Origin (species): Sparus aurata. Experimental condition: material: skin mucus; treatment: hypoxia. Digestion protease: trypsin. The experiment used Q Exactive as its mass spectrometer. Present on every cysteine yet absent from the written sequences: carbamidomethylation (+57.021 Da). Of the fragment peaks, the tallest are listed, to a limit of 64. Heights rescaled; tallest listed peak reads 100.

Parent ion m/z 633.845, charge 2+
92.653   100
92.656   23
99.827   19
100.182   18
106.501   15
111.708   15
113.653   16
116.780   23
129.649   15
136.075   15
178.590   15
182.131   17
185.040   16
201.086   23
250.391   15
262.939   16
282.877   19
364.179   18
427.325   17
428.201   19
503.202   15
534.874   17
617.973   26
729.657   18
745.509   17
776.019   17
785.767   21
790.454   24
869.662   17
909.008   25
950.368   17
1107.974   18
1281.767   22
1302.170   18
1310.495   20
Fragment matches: y(6) = 790.454; b(2) +EA = 201.086; imm Y = 136.075
Interpretation: EALYNLFLQR, weak, 60%; alternatively other, weak, 40%
Neutral mass: 1265.675 Da